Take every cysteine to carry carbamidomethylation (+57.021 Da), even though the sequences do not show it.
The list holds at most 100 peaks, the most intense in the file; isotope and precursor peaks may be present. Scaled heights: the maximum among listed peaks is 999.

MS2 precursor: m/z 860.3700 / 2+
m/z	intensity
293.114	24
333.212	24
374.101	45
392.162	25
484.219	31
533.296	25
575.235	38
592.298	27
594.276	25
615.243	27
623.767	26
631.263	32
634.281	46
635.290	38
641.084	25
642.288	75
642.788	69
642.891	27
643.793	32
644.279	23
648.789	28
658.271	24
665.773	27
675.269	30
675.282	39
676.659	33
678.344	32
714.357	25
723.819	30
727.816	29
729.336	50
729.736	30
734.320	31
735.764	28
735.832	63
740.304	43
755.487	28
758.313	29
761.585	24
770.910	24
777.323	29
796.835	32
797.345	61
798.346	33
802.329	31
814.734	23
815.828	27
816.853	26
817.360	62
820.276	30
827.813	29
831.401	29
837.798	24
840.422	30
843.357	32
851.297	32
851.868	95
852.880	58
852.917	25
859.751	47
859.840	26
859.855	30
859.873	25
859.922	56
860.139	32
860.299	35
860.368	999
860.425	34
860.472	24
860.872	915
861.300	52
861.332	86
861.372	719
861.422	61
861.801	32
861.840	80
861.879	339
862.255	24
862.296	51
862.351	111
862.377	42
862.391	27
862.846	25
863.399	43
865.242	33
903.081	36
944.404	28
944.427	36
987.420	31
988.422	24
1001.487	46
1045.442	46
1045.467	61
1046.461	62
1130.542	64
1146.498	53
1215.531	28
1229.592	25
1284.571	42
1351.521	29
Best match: SYWHTTFYEGSWR
Confidence in the match: 99%
Other contenders: nothing close
Modified residues: none; Chemical formula: C82H102N20O22; Share of listed intensity explained: 51%; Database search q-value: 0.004
Peak identities:
m/z 634.281: y5
m/z 635.290: y5 iso1
m/z 642.288: y10²⁺
m/z 642.788: y10²⁺ iso1
m/z 675.282: b5
m/z 758.313: b6-H2O
m/z 797.345: y6
m/z 798.346: y6 iso1
m/z 816.853: y12²⁺
m/z 851.868: prec-NH3²⁺
m/z 860.368: prec²⁺
m/z 860.872: prec²⁺ iso1
m/z 861.372: prec²⁺ iso2
m/z 944.427: y7
m/z 1045.467: y8
m/z 1046.461: y8 iso1
m/z 1146.498: y9
m/z 1215.531: b9

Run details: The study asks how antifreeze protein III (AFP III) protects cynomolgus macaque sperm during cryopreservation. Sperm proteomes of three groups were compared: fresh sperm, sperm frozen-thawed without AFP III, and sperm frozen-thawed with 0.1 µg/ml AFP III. Sample conditions: organism: Macaca fascicularis; material: sperm. Proteolysis was carried out with trypsin. Analysis was carried out on timsTOF Pro.